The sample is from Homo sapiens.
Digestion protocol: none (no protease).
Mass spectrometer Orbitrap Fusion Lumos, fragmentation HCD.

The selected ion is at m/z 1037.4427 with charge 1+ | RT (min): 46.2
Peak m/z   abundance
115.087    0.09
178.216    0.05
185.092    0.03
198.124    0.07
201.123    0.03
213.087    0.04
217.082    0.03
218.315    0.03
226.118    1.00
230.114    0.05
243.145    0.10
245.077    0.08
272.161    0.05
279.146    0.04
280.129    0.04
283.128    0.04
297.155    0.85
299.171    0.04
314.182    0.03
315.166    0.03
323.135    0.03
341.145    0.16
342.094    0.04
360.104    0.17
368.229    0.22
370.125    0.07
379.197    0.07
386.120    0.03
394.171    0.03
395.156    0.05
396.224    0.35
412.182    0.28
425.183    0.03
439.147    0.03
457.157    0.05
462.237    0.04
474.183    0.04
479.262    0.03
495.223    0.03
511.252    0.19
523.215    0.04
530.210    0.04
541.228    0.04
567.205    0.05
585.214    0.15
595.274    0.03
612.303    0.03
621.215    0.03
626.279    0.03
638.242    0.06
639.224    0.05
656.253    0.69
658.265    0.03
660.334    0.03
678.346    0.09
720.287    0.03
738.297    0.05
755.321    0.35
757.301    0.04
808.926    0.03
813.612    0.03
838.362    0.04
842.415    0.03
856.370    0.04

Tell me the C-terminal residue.
Y, tyrosine.

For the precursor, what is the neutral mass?
1036.435 Da. Working: subtract the proton mass 1.00728 from the m/z, then multiply by 1.

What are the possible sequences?
DEDPQAVTY 99%

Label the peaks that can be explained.
217.082 a2 | 245.077 b2 | 272.161 AVT internal | 283.128 y2 | 297.155 PQA internal | 299.171 QAV internal | 341.145 DPQ internal | 360.104 b3 | 396.224 PQAV internal | 412.182 DPQA internal | 439.147 b4-18 | 457.157 b4 | 567.205 b5-18 | 585.214 b5 | 638.242 b6-18 | 639.224 b6-17 | 656.253 b6 | 660.334 y6-18 | 678.346 y6 | 738.297 b7-17 | 755.321 b7 | 838.362 b8-18 | 856.370 b8

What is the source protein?
Leukocyte immunoglobulin-like receptor subfamily B member 1 (LILRB1, Q8NHL6), residues 554 to 562; the same sequence is also encoded elsewhere (other genes: 2).